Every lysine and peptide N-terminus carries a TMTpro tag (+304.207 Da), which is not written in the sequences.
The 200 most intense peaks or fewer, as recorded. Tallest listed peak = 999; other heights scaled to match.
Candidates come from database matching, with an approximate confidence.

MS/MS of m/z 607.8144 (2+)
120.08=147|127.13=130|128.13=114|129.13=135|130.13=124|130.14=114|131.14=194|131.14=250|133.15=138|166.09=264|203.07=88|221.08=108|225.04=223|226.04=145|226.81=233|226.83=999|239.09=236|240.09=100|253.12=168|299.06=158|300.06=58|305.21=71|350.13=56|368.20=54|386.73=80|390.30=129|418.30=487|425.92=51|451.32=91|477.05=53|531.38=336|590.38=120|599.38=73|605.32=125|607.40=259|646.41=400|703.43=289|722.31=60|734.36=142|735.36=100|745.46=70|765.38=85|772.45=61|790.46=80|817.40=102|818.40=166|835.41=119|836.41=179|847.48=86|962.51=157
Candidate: LLDGSGDSF
Confidence: confident, 99%
PTMs: only the fixed ones
Elemental formula: C47[13C]7H84N10[15N]2O19
Calculated mass: 1213.6151 Da
Cleavages seen: 8 of 8
Measured neutral mass: 1213.614 Da
Specificity: one end was not made by the enzyme
Peak assignments: 120.08 = immonium F, 127.13 = reporter, 128.13 = reporter, 129.13 = reporter, 130.13 = reporter, 130.14 = reporter, 131.14 = reporter, 131.14 = reporter, 133.15 = reporter, 166.09 = y(1), 203.07 = internal DS, 253.12 = y(2), 305.21 = cleaved tag, 350.13 = y(3)-H2O, 390.30 = a(1), 418.30 = b(1), 531.38 = b(2), 646.41 = b(3), 703.43 = b(4), 772.45 = b(5)-H2O, 790.46 = b(5), 847.48 = b(6), 962.51 = b(7)

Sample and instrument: Digested with trypsin. MS/MS acquired on Orbitrap Fusion Lumos.